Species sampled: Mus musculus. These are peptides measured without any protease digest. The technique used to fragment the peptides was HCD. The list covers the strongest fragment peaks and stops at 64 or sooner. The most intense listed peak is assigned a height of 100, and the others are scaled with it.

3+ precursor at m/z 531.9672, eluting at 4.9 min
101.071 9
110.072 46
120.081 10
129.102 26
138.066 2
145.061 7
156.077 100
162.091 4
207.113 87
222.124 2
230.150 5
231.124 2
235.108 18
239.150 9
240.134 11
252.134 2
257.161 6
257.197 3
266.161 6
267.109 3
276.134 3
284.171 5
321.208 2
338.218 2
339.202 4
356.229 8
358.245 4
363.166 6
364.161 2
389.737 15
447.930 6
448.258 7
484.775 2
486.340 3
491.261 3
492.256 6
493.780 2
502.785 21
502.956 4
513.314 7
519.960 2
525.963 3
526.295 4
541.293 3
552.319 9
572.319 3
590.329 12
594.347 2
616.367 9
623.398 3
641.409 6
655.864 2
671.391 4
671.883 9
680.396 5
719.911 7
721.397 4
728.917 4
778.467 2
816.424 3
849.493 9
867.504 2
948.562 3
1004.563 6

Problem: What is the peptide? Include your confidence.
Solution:
  SFQKVPEHKTKKH	0.99

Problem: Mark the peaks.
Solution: imm(Q) 101.071; imm(H) 110.072; imm(F) 120.081; y(1)-18 138.066; y(1) 156.077; a(2) 207.113; internal-KT 230.150; b(2) 235.108; y(4)^2 257.161; internal-KK 257.197; y(2)-18 266.161; internal-EH 267.109; internal-FQ 276.134; y(2) 284.171; y(5)^2 321.208; internal-QKV 356.229; internal-KTK 358.245; b(3) 363.166; internal-PEH 364.161; y(6)^2 389.737; internal-KTKK 486.340; b(4) 491.261; internal-PEHK 492.256; y(8)-18^2 493.780; y(8)^2 502.785; y(12)^3 502.956; y(4) 513.314; precursor-18^3 525.963; precursor-17^3 526.295; b(9)^2 541.293; y(9)^2 552.319; b(5)-18 572.319; b(5) 590.329; y(10)^2 616.367; y(5)-18 623.398; y(5) 641.409; b(11)^2 655.864; y(11)-18^2 671.391; y(11)-17^2 671.883; y(11)^2 680.396; b(12)^2 719.911; internal-PEHKTK 721.397; y(6) 778.467; b(7) 816.424; y(8) 1004.563